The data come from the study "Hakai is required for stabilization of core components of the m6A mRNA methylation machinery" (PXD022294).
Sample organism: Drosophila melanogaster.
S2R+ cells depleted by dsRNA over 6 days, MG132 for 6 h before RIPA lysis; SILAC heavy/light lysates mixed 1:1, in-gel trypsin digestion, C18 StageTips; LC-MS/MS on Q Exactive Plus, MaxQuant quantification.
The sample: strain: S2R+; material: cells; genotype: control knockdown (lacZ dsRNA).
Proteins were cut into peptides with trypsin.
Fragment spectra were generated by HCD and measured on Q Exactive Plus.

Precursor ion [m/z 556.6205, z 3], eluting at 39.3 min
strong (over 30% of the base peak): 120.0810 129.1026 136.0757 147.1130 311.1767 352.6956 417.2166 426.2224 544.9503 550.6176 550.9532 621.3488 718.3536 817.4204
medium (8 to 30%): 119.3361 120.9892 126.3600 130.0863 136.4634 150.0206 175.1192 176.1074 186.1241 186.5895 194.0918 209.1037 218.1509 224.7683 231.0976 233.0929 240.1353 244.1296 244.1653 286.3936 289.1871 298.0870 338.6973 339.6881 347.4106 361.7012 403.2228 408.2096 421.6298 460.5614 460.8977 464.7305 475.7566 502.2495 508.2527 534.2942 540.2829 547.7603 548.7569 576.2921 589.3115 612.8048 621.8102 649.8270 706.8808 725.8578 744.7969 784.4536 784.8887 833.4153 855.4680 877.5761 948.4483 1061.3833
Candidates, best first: {"VLRDHTEVEYHAAK": 0.99}
Formula: C73H114N22O23
Theoretical neutral mass: 1666.8427 Da
Mass error: -1.8 ppm
Matched intensity: 59%
Peaks accounted for:
| m/z | ion |
|---|---|
| 147.1130 | y1 |
| 218.1509 | y2 |
| 289.1871 | y3 |
| 589.3115 | y5 |
| 718.3536 | y6 |
| 817.4204 | y7 |
| 784.8887 | y13(2+) |
| 621.3488 | b5 |
| 311.1767 | b5(2+) |
| 361.7012 | b6(2+) |
| 426.2224 | b7(2+) |
| 475.7566 | b8(2+) |
| 540.2829 | b9(2+) |
| 621.8102 | b10(2+) |
| 725.8578 | b12(2+) |
| 129.1026 | y1-H2O |
| 130.0863 | y1-NH3 |
| 464.7305 | y8-H2O(2+) |
| 352.6956 | b6-H2O(2+) |
| 417.2166 | b7-H2O(2+) |
| 612.8048 | b10-H2O(2+) |
| 550.6176 | parent-H2O(3+) |
| 209.1037 | int HA |
| 231.0976 | int TE |
| 136.0757 | immonium Y |
| 550.9532 | parent-H2O(3+) 13C |